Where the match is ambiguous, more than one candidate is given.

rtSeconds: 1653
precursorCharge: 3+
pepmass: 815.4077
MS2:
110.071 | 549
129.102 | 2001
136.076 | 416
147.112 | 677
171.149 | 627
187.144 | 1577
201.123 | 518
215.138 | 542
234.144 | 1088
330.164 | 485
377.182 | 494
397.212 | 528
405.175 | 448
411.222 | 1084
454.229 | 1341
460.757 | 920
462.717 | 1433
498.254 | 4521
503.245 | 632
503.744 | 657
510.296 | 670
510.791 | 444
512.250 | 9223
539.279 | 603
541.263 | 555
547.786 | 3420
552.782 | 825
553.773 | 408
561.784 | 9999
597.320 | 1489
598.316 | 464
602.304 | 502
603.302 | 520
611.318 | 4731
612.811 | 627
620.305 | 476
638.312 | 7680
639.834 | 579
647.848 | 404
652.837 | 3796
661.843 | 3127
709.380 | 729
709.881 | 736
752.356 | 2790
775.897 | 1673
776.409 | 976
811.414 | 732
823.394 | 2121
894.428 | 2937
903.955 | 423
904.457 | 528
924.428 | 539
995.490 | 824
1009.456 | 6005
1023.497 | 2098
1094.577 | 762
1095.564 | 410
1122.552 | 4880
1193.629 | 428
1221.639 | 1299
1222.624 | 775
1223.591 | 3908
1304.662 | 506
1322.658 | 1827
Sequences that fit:
1) SDKHRNEGVVVTIDAANPSGYSK: 99%
Mods: none | Formula: C103H166N32O37 | Error: -3.2 ppm | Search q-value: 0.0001 | Neutral mass: 2443.201 Da
Assigned peaks:
- 110.071: imm. H
- 129.102: y1-H2O
- 136.076: imm. Y
- 147.112: y1
- 187.144: internal TI-CO
- 201.123: internal VT
- 215.138: internal TI
- 234.144: y2
- 330.164: internal TID
- 405.175: internal PSGY
- 454.229: y4
- 462.717: b8++
- 503.245: b9-H2O++
- 503.744: b9-H2O++ 13C
- 512.250: b9++
- 541.263: y5
- 552.782: b10-H2O++
- 561.784: b10++
- 611.318: b11++
- 620.305: y6-H2O
- 638.312: y6
- 652.837: b12-H2O++
- 661.843: b12++
- 709.380: b13-H2O++
- 709.881: b13-H2O++ 13C
- 752.356: y7
- 775.897: b14++
- 811.414: b15++
- 823.394: y8
- 894.428: y9
- 903.955: b17++
- 904.457: b17++ 13C
- 924.428: b8
- 1009.456: y10
- 1023.497: b9
- 1122.552: b10
- 1193.629: a11
- 1221.639: b11
- 1223.591: y12
- 1304.662: b12-H2O

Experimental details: Digestion of the proteins employed trypsin. Which instrument and fragmentation? Orbitrap Exploris 480 and HCD.